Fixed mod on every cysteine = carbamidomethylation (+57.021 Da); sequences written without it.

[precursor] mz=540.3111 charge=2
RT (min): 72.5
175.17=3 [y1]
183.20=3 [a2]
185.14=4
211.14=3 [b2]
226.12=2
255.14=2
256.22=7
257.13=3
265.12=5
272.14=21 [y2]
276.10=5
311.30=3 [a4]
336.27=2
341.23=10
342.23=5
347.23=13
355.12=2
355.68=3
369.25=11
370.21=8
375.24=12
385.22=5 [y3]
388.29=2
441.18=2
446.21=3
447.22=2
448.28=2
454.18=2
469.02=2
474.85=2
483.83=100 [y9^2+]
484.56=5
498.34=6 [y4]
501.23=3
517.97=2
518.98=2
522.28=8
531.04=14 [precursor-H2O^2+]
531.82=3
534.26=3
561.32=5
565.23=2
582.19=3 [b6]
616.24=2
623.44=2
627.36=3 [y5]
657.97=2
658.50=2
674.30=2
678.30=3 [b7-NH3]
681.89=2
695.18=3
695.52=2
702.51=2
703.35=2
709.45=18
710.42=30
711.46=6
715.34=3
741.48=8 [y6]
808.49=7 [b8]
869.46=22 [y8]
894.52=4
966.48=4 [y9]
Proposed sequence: IPGANELIPR [0.99]
Modifications: none
Elemental formula: C48H82N14O14
Mass error: -5.4 ppm
Source protein: Uncharacterized protein (AB1Y20_012278, A0AB34IP03)
Position in protein: 325-334
Taxon: Prymnesium parvum
Precursor neutral mass: 1078.608 Da
Order not fixed by the main ion series: G3-A4

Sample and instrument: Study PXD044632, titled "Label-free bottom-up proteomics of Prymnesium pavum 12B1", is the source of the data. Biological source: Prymnesium parvum. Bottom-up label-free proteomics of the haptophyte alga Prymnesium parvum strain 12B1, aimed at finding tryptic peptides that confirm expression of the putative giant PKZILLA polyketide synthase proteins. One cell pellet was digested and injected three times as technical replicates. Experimental condition: strain: 12B1; material: lyophilized cell pellet; extract: tryptic peptides (urea/SDS lysate). The digest was prepared with trypsin. Acquisition: CID on Orbitrap Fusion. Low-resolution MS/MS; allow 0.5 m/z on fragment masses.